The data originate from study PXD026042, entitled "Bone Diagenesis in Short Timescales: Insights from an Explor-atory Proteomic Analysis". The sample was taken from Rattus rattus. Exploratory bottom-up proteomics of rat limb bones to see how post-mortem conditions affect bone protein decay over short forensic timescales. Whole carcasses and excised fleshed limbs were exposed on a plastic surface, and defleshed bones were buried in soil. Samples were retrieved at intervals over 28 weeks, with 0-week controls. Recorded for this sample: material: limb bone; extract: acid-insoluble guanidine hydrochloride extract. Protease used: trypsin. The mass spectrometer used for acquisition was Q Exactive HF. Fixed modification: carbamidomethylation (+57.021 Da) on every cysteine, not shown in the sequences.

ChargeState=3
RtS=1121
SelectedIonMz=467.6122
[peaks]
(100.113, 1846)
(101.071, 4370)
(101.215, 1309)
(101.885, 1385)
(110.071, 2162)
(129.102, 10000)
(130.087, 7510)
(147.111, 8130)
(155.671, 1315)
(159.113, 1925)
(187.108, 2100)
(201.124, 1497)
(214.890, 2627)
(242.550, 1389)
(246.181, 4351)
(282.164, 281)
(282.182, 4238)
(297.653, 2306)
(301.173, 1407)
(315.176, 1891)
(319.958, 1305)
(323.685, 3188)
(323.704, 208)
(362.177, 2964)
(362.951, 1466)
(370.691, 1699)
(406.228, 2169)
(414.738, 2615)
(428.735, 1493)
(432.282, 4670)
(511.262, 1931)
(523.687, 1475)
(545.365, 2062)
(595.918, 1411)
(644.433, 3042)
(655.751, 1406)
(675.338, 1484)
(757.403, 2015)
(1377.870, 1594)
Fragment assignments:
y_1 +K 147.111
y_2 +V 246.181
y_4 +SV 432.282
y_5 +I 545.365
y_6 +V 644.433
b_5++ 315.176
b_7++ +QV 428.735
y_1-H2O 129.102
y_1-NH3 130.087
b_4-NH3 511.262
b_6-NH3++ 370.691
Imm-Q 101.071
Top hit: KRENTQVISVVK - very strong, 99%
Modifications: none; Calculated monoisotopic mass: 1399.8147 Da; Error: +0.0 ppm; Backbone bonds with an ion: 6 of 11; Observed mass: 1399.815 Da